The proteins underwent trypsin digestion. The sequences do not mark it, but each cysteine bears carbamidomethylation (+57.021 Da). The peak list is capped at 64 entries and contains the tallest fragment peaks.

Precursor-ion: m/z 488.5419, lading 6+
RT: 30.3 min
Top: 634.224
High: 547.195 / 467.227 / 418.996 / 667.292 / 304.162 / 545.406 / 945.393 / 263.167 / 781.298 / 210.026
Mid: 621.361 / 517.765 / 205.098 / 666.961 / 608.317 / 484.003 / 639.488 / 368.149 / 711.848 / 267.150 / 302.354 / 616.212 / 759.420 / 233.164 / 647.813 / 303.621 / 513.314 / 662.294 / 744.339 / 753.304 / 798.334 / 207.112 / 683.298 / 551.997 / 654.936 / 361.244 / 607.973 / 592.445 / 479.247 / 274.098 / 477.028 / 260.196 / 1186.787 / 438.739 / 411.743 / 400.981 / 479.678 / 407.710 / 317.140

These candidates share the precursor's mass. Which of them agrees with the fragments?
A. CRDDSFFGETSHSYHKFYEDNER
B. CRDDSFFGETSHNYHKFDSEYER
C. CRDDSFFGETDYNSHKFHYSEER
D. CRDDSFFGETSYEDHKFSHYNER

B fits best. Ion types: b and y; matched: 8 for A, 12 for B, 8 for C and 7 for D.

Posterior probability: 0.99
Peak labels: b(4)^2+ at 274.098; y(2) at 304.162; b(2) at 317.140; y(3) at 467.227; b(4) at 547.195; b(5)-H2O at 616.212; b(5) at 634.224; y(16)^3+ at 666.961; y(16)^3+ isotope at 667.292; y(5) at 683.298; y(11)^2+ at 744.339; a(6) at 753.304; b(6) at 781.298; y(6) at 798.334; y(7) at 945.393